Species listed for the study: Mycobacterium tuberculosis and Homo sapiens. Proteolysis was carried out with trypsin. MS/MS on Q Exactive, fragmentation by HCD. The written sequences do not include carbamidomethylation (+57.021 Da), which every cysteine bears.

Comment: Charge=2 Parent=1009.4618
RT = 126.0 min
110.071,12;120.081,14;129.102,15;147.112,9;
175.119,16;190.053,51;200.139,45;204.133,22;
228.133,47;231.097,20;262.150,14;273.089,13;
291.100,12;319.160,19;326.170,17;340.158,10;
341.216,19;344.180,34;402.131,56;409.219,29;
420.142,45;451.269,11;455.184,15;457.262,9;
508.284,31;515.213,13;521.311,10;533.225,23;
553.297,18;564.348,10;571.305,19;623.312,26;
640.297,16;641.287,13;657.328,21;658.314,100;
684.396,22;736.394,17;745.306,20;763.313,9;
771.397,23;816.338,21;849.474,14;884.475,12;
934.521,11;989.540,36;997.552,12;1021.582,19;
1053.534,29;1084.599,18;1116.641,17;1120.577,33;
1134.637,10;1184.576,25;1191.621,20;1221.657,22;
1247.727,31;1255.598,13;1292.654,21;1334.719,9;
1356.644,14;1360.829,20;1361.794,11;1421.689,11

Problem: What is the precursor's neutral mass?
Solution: Applying (m/z − 1.00728) × 2 yields 2016.909 Da.

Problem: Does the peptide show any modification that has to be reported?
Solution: Yes, the peptide is modified: acetylation on the N-terminus, oxidation on M1 and oxidation on M10.

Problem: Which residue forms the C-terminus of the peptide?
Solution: R, arginine.

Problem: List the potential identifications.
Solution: (ac)-M(ox)TELETAMGM(ox)IIDVFSR (confident)

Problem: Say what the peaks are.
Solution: {"imm F": 120.081, "y1": 175.119, "b1": 190.053, "y2": 262.150, "b2-18": 273.089, "b2": 291.100, "internal TEL-18": 326.170, "internal TEL": 344.180, "b3-18": 402.131, "y3": 409.219, "b3": 420.142, "y4": 508.284, "b4-18": 515.213, "b4": 533.225, "y5": 623.312, "y6": 736.394, "b6-18": 745.306, "b6": 763.313, "b7-18": 816.338, "y7": 849.474, "y9-64": 989.540, "y9": 1053.534, "y10-64": 1120.577, "y10": 1184.576, "y11": 1255.598, "y12-64": 1292.654, "y12": 1356.644}

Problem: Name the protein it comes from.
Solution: Protein S100-P (S100P, P25815, Homo sapiens), residues 1 to 17.

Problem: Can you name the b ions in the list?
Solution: b1, b2, b3, b4 and b6.